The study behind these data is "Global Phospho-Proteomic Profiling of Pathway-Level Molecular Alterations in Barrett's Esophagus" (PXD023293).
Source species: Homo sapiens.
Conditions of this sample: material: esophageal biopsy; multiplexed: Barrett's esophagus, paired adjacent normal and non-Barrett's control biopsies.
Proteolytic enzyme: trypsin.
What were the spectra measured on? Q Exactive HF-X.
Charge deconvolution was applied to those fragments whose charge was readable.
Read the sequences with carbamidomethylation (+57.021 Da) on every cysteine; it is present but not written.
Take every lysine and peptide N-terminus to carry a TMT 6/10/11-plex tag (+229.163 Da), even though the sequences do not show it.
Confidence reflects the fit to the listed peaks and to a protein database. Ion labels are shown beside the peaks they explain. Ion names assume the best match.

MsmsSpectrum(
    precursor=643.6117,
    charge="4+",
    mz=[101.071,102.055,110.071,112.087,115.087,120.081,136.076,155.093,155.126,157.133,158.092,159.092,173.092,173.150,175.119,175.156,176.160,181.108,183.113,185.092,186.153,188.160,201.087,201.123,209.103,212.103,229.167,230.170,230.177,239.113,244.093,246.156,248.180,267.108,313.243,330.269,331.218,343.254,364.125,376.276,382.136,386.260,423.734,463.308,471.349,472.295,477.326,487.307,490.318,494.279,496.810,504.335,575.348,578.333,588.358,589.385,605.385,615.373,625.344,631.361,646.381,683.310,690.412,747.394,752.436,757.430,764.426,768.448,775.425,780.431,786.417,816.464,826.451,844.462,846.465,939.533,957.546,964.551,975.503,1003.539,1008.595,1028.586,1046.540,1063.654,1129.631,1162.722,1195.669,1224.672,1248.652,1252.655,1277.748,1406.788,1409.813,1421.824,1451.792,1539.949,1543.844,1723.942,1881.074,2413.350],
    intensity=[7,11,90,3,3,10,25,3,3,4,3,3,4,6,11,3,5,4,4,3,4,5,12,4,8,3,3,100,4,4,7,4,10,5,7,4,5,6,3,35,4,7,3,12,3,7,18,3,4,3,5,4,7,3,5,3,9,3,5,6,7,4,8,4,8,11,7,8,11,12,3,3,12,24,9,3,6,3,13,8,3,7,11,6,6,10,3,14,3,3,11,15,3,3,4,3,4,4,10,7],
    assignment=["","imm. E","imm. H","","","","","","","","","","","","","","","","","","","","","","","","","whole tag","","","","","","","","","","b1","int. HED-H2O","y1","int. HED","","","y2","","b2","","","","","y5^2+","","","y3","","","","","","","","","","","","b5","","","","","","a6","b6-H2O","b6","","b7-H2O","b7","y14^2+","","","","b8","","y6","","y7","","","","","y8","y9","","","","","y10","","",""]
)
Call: LEGDLSLAHEDVAGKDSK 0.99
Modified residues: only the fixed ones
Precursor error: +0.6 ppm
Share of listed intensity explained: 46%
Bond coverage: 15 of 17